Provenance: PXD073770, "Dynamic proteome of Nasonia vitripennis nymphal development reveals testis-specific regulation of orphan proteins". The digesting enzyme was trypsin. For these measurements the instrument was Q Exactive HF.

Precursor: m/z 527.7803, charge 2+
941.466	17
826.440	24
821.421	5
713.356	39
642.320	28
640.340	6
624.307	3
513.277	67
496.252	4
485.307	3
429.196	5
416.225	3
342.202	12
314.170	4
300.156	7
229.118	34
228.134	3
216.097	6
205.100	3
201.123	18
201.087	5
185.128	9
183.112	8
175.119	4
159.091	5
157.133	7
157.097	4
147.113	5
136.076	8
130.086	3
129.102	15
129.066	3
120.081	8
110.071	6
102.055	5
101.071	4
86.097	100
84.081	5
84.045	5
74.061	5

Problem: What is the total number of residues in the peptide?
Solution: The peptide is 10 residues long.

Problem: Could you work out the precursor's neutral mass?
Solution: 1053.546 Da, found by subtracting 1.00728 from the m/z and multiplying the difference by 2.

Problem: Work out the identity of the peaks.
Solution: [(175.119, "y1"), (416.225, "y4"), (513.277, "y5"), (642.320, "y6"), (713.356, "y7"), (826.440, "y8"), (941.466, "y9"), (229.118, "b2"), (342.202, "b3"), (496.252, "y5-NH3"), (624.307, "y6-H2O"), (201.123, "a2"), (157.133, "int(LA-CO)"), (185.128, "int(LA)"), (201.087, "int(AE)"), (300.156, "int(DLA)"), (314.170, "int(LAE)"), (429.196, "int(DLAE)"), (84.045, "Imm-E-H2O"), (86.097, "Imm-L/I"), (102.055, "Imm-E")]

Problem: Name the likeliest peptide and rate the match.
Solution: IDLAEPSGPR
Assignment confidence: confident